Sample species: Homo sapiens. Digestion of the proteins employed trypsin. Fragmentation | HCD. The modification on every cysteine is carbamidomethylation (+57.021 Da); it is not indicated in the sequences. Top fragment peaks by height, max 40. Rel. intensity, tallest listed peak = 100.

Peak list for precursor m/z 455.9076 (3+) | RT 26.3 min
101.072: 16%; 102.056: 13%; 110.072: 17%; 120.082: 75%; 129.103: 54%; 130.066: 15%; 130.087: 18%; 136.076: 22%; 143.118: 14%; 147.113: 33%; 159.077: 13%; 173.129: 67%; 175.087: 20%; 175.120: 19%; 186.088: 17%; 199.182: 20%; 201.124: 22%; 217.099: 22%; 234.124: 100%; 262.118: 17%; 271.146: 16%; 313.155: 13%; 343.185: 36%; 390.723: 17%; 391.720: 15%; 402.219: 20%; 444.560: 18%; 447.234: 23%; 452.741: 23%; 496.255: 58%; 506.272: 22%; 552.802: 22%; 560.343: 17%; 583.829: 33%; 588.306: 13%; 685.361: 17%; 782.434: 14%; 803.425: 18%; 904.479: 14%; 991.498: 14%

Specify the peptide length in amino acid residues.
Number of residues: 12.

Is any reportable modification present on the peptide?
No, none to report.

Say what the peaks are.
147.113	y1 +K
560.343	y5
803.425	y7 +NE
402.219	y7++
904.479	y8 +T
452.741	y8++
552.802	y10++ +LS
262.118	b2 +NF
991.498	b9
496.255	b9++
129.103	y1-H2O
130.087	y1-NH3
234.124	a2
173.129	internal LS-CO
201.124	internal LS
102.056	imm. E
120.082	imm. F

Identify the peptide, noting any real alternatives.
{"NFLSTNEGKLDK": 0.99}

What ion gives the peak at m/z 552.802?
The peak at m/z 552.802 belongs to y10++, i.e. the last 10 residues (LSTNEGKLDK), charge 2+.

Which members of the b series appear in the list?
b2 and b9.

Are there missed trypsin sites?
Yes, 1: after K9.